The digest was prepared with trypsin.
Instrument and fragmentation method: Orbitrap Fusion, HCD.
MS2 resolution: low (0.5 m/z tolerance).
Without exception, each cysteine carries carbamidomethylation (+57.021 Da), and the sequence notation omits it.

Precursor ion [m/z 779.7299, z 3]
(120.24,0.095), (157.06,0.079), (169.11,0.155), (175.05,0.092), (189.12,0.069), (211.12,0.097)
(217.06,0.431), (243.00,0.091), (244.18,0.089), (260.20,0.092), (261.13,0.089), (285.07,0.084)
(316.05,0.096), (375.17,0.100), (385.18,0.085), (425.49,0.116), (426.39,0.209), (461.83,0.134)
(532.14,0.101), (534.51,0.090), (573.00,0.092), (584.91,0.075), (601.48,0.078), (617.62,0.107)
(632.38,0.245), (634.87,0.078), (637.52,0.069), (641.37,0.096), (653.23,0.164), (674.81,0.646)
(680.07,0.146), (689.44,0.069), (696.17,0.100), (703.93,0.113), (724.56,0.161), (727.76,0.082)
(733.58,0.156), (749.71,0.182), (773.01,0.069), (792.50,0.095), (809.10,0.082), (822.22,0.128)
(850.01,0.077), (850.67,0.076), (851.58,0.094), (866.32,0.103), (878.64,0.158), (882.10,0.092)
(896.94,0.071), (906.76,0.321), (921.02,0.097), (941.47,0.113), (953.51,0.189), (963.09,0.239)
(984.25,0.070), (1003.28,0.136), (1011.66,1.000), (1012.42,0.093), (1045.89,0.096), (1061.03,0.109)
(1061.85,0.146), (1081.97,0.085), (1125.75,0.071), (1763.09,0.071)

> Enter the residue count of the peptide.
Peptide length = 20 residues.

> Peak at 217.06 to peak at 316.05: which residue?
The residue mass of valine (V) is 99.07, which matches the gap of 98.99.

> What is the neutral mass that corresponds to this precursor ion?
The calculation (m/z − 1.00728) × 3 returns 2336.168 Da.

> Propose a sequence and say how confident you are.
TDVPLLDRQQAFGYTQEDLK (99%)

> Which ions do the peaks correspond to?
120.24 (imm F), 189.12 (a2), 217.06 (b2), 260.20 (y2), 316.05 (b3), 375.17 (y3), 385.18 (a4), 632.38 (y5), 641.37 (y11-H2O(2+)), 674.81 (y17(3+)), 733.58 (y6), 792.50 (y13(2+)), 850.01 (y14(2+)), 906.76 (y15(2+)), 953.51 (y8), 963.09 (y16(2+)), 1011.66 (y17(2+)), 1061.03 (y18(2+))